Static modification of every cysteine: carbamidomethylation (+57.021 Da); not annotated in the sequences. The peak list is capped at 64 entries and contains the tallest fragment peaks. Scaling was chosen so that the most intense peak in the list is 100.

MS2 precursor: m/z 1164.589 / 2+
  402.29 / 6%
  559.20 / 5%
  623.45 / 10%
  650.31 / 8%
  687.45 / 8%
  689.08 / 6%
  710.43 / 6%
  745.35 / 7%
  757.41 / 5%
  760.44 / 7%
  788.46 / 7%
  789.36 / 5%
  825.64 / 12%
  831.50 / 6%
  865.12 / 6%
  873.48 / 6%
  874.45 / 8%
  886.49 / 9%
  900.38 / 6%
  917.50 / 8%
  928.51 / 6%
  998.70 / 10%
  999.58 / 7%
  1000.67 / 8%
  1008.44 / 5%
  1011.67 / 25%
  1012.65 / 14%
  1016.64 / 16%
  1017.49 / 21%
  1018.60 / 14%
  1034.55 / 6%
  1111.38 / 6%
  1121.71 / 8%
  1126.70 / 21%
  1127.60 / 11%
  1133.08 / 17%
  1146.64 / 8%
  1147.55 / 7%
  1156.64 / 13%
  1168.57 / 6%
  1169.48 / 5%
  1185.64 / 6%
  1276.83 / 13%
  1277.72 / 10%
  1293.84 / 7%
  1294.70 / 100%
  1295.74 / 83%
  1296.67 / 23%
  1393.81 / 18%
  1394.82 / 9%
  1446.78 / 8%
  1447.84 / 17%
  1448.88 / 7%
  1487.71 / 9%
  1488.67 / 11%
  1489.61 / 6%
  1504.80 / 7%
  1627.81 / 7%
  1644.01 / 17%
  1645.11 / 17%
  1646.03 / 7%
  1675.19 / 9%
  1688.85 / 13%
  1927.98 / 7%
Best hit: ANEIGSISYVPAN[+0.9840]HELMVNLR, probability 0.85; alternatively other, probability 0.15
Modifications: deamidation on N13; Formula: C101H162N28O33S; Explained intensity: 50%
Peak annotations: 402.29 is y3, 874.45 is y7, 917.50 is b9-H2O, 998.70 is y18-H2O++, 1011.67 is y8, 1012.65 is y8 M+1, 1016.64 is b10-H2O, 1034.55 is b10, 1126.70 is y9, 1127.60 is y9 M+1, 1185.64 is b12-NH3, 1276.83 is y11-H2O, 1294.70 is y11, 1295.74 is y11 M+1, 1393.81 is y12, 1394.82 is y12 M+1, 1644.01 is y14, 1645.11 is y14 M+1

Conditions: Species of origin: Cutibacterium granulosum DSM 20700. Protease: trypsin. Spectra were acquired by CID fragmentation; the instrument was Orbitrap Fusion Lumos. MS2 resolution: low (0.5 m/z tolerance).